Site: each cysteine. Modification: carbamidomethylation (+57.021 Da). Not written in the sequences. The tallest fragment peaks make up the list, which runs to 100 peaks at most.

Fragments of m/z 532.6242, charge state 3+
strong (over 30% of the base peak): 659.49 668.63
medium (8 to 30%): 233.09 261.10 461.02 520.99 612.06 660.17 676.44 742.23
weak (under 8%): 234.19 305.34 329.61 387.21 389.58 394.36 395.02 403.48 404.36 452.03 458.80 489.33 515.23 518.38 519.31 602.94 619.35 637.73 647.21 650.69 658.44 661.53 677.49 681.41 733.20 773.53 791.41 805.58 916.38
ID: LFLRQFDGTNVSAK, secure
PTMs: none | Calculated monoisotopic mass: 1594.8467 Da | Precursor mass error: +2.5 ppm | Share of listed intensity explained: 72% | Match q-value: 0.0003 | Protein: Autoaggregation protein (E0H31_30725, A0A8G2MMW3) | Location: 153-166
Peak assignments:
  233.09 a2+
  261.10 b2+
  403.48 b6++
  461.02 b7++
  518.38 y5+
  519.31 y5+ isotope
  602.94 y11-H2O++
  612.06 y11++
  658.44 b5+
  659.49 y12-H2O++
  668.63 y12++
  676.44 y7+
  677.49 y7+ isotope
  742.23 y13++
  791.41 y8+

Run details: Sample details: material: root nodule bacteroids. enzyme=trypsin. The instrument was LTQ Orbitrap, and the fragmentation method was CID. Fragment tolerance: 0.5 m/z.